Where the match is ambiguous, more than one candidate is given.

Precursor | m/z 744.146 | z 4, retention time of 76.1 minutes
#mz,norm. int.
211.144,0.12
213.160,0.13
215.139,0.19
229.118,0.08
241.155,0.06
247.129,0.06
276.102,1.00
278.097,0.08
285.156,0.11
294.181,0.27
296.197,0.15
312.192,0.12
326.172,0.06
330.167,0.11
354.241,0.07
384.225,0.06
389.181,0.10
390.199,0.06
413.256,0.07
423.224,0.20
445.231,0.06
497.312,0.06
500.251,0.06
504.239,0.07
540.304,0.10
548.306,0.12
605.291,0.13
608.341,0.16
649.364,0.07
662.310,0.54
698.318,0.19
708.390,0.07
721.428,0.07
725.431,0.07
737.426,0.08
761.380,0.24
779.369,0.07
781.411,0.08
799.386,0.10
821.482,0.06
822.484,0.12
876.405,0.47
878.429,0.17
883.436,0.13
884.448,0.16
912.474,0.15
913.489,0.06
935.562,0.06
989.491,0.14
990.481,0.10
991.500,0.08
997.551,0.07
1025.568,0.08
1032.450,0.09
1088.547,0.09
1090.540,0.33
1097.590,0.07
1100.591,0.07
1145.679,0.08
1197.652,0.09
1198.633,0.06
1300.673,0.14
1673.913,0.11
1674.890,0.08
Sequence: LSLYTALGGIRPSAC(+57.02)LPITIDVGTNNEK
Probability: 90%
Calculated monoisotopic mass: 2972.5641 Da; Explained intensity: 37%; Bond coverage: 12 of 27
Marked peaks:
- 294.181: PIT-H2O internal
- 296.197: b3-H2O
- 312.192: PIT internal
- 330.167: TID internal
- 390.199: y3
- 504.239: y4
- 540.304: PITID internal
- 605.291: y5
- 649.364: b6
- 662.310: y6
- 761.380: y7
- 876.405: y8
- 989.491: y9
- 1090.540: y10
- 1145.679: b11
- 1198.633: y23++
- 1300.673: y12
- 1673.913: b16

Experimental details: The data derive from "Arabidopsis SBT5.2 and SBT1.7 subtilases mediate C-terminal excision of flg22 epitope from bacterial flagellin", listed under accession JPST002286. Experimental condition: organism: Arabidopsis thaliana; strain: Columbia; material: leaf apoplastic fluid; genotype: wild type; extract: Lys-C/trypsin digest. Cleaved with trypsin. Fragmentation was carried out by HCD, with Q Exactive as the instrument.